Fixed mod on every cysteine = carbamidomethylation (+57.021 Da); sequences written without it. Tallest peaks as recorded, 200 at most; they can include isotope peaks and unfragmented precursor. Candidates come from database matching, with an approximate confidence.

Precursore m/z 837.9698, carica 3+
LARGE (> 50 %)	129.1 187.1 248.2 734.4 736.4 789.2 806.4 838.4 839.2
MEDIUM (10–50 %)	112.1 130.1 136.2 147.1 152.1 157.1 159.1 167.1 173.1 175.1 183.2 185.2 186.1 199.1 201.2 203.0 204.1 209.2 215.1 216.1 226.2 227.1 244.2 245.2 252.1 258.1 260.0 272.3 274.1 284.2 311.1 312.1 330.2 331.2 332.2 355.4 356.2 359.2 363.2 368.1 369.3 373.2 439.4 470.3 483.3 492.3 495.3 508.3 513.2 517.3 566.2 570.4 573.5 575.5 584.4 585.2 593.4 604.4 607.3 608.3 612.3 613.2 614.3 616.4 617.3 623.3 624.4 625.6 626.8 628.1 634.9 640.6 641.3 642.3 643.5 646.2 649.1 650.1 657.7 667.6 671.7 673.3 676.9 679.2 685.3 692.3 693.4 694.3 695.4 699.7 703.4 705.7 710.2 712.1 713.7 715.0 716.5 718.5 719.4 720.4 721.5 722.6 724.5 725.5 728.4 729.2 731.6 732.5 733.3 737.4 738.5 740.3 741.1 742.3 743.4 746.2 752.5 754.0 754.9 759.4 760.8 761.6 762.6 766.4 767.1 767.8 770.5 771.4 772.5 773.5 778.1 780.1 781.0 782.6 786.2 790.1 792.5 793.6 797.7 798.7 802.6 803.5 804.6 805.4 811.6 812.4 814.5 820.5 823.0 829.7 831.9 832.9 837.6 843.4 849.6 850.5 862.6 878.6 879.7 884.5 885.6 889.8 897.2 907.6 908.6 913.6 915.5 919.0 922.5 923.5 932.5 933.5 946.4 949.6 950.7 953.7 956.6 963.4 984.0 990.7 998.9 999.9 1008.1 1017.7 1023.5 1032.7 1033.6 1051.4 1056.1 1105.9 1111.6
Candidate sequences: {"SDGVKESSES[Phospho]T[Phospho]NT[Phospho]TIEDEDTK": "20%", "SDGVKESS[Phospho]ES[Phospho]TNT[Phospho]TIEDEDTK": "15%", "SDGVKESS[Phospho]EST[Phospho]NT[Phospho]TIEDEDTK": "10%", "SDGVKESS[Phospho]ES[Phospho]T[Phospho]NTTIEDEDTK": "10%", "something else": "45%"}
The doubt is over which residue is modified.
Observed mass: 2510.888 Da
Peaks accounted for, assuming the first: 129.1 [y_1-H2O+]; 147.1 [y_1+]; 203.0 [b_2+]; 244.2 [b_5++]; 248.2 [y_2+]; 359.2 [b_4+]; 363.2 [y_3+]; 492.3 [y_4+]; 607.3 [y_5+]; 616.4 [b_6+]; 703.4 [b_7+]; 736.4 [y_6+]; 737.4 [y_6+ isotope]; 805.4 [prec-H3PO4+++]; 849.6 [y_7+]; 850.5 [y_7+ isotope]; 950.7 [y_8+]

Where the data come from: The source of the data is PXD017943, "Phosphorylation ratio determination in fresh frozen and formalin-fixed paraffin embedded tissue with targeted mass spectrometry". The sample was obtained from Homo sapiens. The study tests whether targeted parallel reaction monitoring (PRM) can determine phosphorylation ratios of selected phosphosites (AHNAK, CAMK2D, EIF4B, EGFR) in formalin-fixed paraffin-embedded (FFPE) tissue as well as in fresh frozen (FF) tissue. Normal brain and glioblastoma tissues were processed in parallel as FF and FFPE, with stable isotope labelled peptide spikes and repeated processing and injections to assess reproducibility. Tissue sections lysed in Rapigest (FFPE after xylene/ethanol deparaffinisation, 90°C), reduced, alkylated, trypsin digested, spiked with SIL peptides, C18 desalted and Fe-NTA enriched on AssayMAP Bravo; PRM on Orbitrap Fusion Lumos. The sample: material: fresh frozen brain tissue; clinical group: normal brain. Source instrument: Orbitrap Fusion Lumos. Fragment masses are of low resolution, good to about 0.5 m/z.